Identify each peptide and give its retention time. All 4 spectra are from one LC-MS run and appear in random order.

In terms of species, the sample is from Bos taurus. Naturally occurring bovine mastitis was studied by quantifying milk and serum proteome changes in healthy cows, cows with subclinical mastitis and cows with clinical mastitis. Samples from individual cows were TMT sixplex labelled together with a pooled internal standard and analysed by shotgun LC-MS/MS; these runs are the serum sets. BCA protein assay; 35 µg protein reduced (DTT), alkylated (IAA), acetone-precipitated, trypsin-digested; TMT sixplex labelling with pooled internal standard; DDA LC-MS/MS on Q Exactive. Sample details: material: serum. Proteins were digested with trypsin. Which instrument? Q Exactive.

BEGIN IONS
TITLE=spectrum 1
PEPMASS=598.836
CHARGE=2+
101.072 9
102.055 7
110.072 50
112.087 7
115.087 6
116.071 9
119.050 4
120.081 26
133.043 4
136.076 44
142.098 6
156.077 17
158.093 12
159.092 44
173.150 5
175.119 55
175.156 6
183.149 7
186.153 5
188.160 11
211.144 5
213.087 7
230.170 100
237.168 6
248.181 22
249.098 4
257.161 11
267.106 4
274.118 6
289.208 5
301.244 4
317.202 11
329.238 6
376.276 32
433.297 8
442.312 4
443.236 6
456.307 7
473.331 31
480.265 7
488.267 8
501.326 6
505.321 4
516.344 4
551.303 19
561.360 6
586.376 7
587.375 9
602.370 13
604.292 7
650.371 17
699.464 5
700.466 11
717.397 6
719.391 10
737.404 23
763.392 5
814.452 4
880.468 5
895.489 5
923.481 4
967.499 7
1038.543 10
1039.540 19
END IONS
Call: [TMT6plex]-SYAVSWVR
Match probability: 99%
Next best: -
Annotated peaks: 175.119 [y1]; 880.468 [y7]; 317.202 [b1]; 480.265 [b2]; 551.303 [b3]; 650.371 [b4]; 737.404 [b5]; 923.481 [b6]; 158.093 [y1-NH3]; 257.161 [y2-NH3]; 443.236 [y3-NH3]; 719.391 [b5-H2O]; 289.208 [a1]; 895.489 [a6]; 112.087 [imm(R-NH3)]; 136.076 [imm(Y)]; 159.092 [imm(W)]; 230.170 [intact tag]
Recorded at 71.5 min

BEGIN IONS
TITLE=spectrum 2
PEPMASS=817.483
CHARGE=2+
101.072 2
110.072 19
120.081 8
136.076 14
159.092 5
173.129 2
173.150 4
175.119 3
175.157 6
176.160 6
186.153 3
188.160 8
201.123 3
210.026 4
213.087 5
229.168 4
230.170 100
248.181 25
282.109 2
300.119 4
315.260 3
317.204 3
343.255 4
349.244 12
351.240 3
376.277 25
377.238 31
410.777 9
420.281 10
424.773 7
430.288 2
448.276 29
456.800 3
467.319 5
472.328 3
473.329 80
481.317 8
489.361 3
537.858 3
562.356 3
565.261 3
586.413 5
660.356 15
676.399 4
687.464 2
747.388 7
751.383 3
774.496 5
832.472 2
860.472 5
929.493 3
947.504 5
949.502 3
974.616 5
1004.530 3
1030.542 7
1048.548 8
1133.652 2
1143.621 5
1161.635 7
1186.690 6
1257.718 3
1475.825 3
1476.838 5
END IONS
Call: [TMT6plex]-FAPDSLSTIPK[TMT6plex]
Match probability: 99%
Next best: -
Annotated peaks: 376.277 [y1]; 473.329 [y2]; 586.413 [y3]; 687.464 [y4]; 774.496 [y5]; 974.616 [y7]; 1186.690 [y9]; 1257.718 [y10]; 377.238 [b1]; 448.276 [b2]; 660.356 [b4]; 747.388 [b5]; 860.472 [b6]; 947.504 [b7]; 1048.548 [b8]; 1161.635 [b9]; 929.493 [b7-H2O]; 1030.542 [b8-H2O]; 1143.621 [b9-H2O]; 349.244 [a1]; 420.281 [a2]; 832.472 [a6]; 173.129 [internal SL-CO]; 201.123 [internal SL]; 213.087 [internal PD]; 282.109 [internal PDS-H2O]; 300.119 [internal PDS]; 120.081 [imm(F)]; 230.170 [intact tag]
Recorded at 81.5 min

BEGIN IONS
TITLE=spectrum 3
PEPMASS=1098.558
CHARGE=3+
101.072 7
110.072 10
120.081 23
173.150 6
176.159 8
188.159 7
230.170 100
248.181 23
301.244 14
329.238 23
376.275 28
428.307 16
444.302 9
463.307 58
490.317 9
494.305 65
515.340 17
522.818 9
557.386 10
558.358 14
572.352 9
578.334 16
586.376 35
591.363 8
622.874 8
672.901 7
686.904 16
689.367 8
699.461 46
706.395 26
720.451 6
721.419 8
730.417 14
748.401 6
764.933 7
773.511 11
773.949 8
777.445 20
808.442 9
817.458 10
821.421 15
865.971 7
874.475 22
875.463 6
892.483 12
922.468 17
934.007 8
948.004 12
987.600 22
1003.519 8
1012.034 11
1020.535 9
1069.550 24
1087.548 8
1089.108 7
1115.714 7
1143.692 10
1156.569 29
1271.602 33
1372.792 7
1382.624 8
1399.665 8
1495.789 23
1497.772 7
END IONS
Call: [TMT6plex]-WK[TMT6plex]VDGVTQSSSNFQN[Deamidated]SFTDQDSK[TMT6plex]
Match probability: 98%
Next best: -
Annotated peaks: 376.275 [y1]; 463.307 [y2]; 578.334 [y3]; 706.395 [y4]; 821.421 [y5]; 922.468 [y6]; 1069.550 [y7]; 1156.569 [y8]; 1271.602 [y9]; 1399.665 [y10]; 773.511 [b2]; 987.600 [b4]; 494.305 [b4^2+]; 522.818 [b5^2+]; 1143.692 [b6]; 572.352 [b6^2+]; 622.874 [b7^2+]; 1372.792 [b8]; 686.904 [b8^2+]; 730.417 [b9^2+]; 817.458 [b11^2+]; 874.475 [b12^2+]; 948.004 [b13^2+]; 1012.034 [b14^2+]; 689.367 [y4-NH3]; 1382.624 [y10-NH3]; 721.419 [b9-H2O^2+]; 764.933 [b10-H2O^2+]; 808.442 [b11-H2O^2+]; 865.971 [b12-NH3^2+]; 1003.519 [b14-NH3^2+]; 101.072 [imm(Q)]; 120.081 [imm(F)]; 230.170 [intact tag]
Recorded at 78.0 min

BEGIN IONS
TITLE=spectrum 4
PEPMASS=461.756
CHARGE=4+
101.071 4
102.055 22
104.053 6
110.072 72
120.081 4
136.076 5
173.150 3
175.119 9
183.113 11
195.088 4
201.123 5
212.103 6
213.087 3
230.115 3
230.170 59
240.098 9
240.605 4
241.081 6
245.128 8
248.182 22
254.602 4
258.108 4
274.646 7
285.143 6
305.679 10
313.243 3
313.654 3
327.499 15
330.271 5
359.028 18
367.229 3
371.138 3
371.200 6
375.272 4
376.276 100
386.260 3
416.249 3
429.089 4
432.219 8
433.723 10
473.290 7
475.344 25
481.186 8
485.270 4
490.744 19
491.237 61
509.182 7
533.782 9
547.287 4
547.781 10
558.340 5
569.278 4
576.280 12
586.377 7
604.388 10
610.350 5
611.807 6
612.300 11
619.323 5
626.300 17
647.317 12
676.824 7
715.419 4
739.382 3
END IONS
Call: QEMHK[TMT6plex]DLEEVK[TMT6plex]
Match probability: 99%
Next best: -
Annotated peaks: 376.276 [y1]; 475.344 [y2]; 604.388 [y3]; 258.108 [b2]; 371.200 [b7^3+]; 586.377 [y3-H2O]; 715.419 [y4-H2O]; 240.098 [b2-H2O]; 241.081 [b2-NH3]; 371.138 [b3-H2O]; 509.182 [b4-NH3]; 254.602 [b4-H2O^2+]; 433.723 [b5-NH3^2+]; 490.744 [b6-H2O^2+]; 491.237 [b6-NH3^2+]; 547.287 [b7-H2O^2+]; 547.781 [b7-NH3^2+]; 611.807 [b8-H2O^2+]; 612.300 [b8-NH3^2+]; 676.824 [b9-NH3^2+]; 101.071 [a1]; 230.115 [a2]; 473.290 [internal K[TMT6plex]D]; 610.350 [internal HK[TMT6plex]D]; 102.055 [imm(E)]; 104.053 [imm(M)]; 110.072 [imm(H)]; 230.170 [intact tag]
Recorded at 56.6 min